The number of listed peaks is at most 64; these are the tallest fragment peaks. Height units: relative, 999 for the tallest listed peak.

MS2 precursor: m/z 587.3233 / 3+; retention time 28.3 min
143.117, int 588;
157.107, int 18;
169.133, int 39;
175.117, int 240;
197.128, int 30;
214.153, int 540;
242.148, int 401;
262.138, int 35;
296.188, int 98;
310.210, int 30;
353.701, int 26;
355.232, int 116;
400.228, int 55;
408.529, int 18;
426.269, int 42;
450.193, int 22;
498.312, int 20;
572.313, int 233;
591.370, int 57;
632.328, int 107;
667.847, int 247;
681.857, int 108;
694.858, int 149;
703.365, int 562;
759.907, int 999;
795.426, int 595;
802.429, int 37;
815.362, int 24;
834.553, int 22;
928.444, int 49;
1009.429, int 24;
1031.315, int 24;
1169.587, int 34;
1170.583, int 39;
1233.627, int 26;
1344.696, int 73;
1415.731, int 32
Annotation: a1 143.117; y1-18 157.107; y1 175.117; a2 214.153; b2 242.148; y4^2+ 296.188; y5^2+ 353.701; b3 355.232; b4 426.269; y4 591.370; y10^2+ 632.328; y11^2+ 667.847; y12-17^2+ 694.858; y12^2+ 703.365; y13^2+ 759.907; y14^2+ 795.426; b11 1169.587; b11 isotope 1170.583
Match: [Carbamidomethyl]-IALAAGQSREDFLRR (85%)
Formula: C75H126N26O23; Error: -0.5 ppm; Bonds covered: 8 of 14; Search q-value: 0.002; Protein: Probable M18 family aminopeptidase 2 (apeB, I7FLC6); Protein's organism: Mycolicibacterium smegmatis; Measured neutral mass: 1758.948 Da; Stretches of unproven order: G6-E10, F12-R14

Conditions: Sampled organism(s): Mycolicibacterium smegmatis. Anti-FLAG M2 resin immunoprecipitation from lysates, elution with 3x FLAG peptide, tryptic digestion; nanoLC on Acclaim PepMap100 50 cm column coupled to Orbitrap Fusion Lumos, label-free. Recorded for this sample: material: cells; genotype: ApeB-FLAG; treatment: anhydrotetracycline induction; dose: 10 ng/mL anhydrotetracycline; time: stationary phase (24 h); medium: Middlebrook 7H9 with 0.2% glycerol and 0.05% Tween 80; extract: anti-FLAG immunoprecipitation eluate. Protease: trypsin. Spectra were acquired by HCD fragmentation; the instrument was Orbitrap Fusion Lumos.